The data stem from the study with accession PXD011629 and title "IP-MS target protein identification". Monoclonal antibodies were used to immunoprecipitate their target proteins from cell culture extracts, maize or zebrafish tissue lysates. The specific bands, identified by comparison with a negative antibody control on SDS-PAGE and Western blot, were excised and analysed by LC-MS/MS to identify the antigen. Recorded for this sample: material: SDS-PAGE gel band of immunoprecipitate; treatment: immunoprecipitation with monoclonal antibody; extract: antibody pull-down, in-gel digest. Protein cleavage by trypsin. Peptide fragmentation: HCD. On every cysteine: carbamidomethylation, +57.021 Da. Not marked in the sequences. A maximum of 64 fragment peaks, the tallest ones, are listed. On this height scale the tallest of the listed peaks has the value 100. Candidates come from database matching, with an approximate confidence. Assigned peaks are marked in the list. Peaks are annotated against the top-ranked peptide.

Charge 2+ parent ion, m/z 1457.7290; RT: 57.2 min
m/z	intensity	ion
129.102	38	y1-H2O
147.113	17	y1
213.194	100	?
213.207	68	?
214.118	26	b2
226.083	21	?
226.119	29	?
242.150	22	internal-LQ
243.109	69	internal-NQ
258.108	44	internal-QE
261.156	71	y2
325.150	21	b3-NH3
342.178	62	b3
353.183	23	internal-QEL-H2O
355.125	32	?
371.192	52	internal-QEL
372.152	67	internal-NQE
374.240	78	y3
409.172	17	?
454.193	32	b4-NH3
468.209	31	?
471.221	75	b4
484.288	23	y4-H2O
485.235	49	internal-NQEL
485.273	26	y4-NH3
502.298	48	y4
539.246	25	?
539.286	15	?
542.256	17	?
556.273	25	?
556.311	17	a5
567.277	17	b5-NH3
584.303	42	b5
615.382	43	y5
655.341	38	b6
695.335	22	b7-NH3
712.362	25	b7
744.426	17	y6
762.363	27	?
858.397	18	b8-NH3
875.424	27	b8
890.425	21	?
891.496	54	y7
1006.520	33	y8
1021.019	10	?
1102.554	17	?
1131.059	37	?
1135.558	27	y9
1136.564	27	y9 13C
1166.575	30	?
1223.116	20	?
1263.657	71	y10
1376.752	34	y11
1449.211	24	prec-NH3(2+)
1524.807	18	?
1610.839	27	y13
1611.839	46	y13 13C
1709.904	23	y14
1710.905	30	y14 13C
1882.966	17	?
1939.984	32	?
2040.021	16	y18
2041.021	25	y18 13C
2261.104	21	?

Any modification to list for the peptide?
No modifications to list.

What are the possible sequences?
VNQELAGYTGGDVSFIKEDFELQLNK - 99%

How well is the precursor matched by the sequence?
The m/z calculates to 1457.7271, so the error is +1.3 ppm.

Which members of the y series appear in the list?
y1, y2, y3, y4, y5, y6, y7, y8, y9, y10, y11, y13, y14 and y18.